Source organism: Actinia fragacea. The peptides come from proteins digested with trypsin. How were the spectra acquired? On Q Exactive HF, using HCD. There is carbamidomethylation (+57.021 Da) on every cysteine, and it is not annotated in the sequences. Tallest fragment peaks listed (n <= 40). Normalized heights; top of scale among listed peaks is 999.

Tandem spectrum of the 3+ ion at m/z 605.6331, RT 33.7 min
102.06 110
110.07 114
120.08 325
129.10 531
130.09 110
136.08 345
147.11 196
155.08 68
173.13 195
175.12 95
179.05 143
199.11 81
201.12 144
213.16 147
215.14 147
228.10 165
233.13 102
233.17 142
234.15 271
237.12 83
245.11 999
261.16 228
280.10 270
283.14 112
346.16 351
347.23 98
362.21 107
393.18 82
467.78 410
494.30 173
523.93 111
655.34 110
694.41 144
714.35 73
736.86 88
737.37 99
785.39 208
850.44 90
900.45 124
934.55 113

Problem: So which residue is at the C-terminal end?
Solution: Lysine, K.

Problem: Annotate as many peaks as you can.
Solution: 129.10 is y1-H2O, 136.08 is imm Y, 120.08 is imm F, 234.15 is y2, 785.39 is y13 2+, 147.11 is y1, 494.30 is y4, 228.10 is b3-H2O, 694.41 is y6, 523.93 is y13 3+, 102.06 is imm E, 655.34 is y11 2+, 130.09 is y1-NH3, 737.37 is y12 2+ 13C, 347.23 is y3, 736.86 is y12 2+

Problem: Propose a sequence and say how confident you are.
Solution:
  GSTPYKENDESIFISK - confident, 99%